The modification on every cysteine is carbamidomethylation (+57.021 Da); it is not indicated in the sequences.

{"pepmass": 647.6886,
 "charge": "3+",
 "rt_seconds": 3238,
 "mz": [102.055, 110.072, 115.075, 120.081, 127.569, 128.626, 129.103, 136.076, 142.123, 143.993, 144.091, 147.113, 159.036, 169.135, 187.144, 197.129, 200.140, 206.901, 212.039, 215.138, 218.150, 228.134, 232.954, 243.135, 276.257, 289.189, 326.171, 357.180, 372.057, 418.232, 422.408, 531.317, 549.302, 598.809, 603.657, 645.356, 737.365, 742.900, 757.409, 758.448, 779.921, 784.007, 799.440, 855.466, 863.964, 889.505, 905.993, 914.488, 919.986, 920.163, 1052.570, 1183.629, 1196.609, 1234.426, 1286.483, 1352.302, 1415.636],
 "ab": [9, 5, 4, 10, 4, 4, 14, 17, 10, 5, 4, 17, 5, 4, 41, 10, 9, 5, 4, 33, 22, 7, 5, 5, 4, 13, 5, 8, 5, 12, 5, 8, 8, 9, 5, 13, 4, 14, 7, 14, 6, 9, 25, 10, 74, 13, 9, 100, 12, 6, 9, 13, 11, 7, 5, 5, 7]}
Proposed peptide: LTELLRYYMLNIEAAK
Confidence in the match: 99%
Other contenders: none
Mods: none
Precursor error: -0.1 ppm
Share of listed intensity explained: 73%
From protein: Sorting nexin-5 (SNX5, Q9Y5X3)
Position in protein: 291-306
Taxon: Homo sapiens
Measured neutral mass: 1940.044 Da
Residues whose order the peaks leave open: L5-Y7
Fragment ions:
102.055: imm(E)
129.103: y1-18
136.076: imm(Y)
147.113: y1
187.144: a2
197.129: b2-18
200.140: y2-18
215.138: b2
218.150: y2
228.134: int LN
243.135: int EL
289.189: y3
326.171: b3-18
357.180: int NIE
418.232: y4
531.317: y5
645.356: y6
742.900: y12^2
758.448: y7
799.440: y13^2
855.466: y14-17^2
863.964: y14^2
889.505: b7
914.488: y15^2
1052.570: b8
1183.629: b9

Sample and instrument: This sample is of Homo sapiens origin. Digested with trypsin. Tandem mass spectra were obtained by HCD.